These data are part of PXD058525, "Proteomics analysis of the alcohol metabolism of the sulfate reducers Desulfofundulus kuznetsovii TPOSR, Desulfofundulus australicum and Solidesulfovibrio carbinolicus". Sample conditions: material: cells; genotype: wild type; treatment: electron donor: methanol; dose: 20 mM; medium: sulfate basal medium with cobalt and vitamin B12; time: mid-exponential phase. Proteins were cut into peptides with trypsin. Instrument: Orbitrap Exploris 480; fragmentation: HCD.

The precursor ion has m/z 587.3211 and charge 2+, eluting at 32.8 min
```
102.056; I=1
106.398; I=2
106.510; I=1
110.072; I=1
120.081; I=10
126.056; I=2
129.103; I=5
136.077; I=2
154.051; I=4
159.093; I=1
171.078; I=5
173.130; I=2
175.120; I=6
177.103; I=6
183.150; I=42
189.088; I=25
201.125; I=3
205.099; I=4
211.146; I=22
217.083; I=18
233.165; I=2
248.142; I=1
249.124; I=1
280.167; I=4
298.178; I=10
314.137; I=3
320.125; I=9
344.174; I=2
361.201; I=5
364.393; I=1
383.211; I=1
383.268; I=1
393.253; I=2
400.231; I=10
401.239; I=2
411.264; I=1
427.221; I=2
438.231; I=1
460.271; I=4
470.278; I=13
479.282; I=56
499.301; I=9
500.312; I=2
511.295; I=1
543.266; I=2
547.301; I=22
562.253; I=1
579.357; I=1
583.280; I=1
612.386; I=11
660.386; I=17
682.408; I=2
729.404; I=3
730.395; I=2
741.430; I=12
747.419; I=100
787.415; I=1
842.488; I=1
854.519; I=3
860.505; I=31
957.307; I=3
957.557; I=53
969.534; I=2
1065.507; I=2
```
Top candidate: SEPLSLSVWR
Est. probability: 0.99
Not ruled out: -
PTMs: none
Calculated monoisotopic mass: 1172.6190 Da
Explained intensity: 78%
Bonds covered: 8 of 9
Source protein: Peptidase U32 (C3Y92_04625, A0A4P6HID1)
Observed mass: 1172.628 Da
Identified fragments: 102.056 is imm(E); 159.093 is imm(W); 173.130 is internal LS-CO; 175.120 is y1; 183.150 is internal PL-CO; 189.088 is a2; 201.125 is internal LS; 211.146 is internal PL; 217.083 is b2; 280.167 is internal PLS-H2O; 298.178 is internal PLS; 314.137 is b3; 344.174 is y2-NH3; 361.201 is y2; 401.239 is internal LSLS; 411.264 is internal PLSL; 427.221 is b4; 460.271 is y3; 470.278 is y8-H2O²⁺; 479.282 is y8²⁺; 547.301 is y4; 660.386 is y5; 729.404 is y6-H2O; 730.395 is y6-NH3; 747.419 is y6; 842.488 is y7-H2O; 860.505 is y7; 957.557 is y8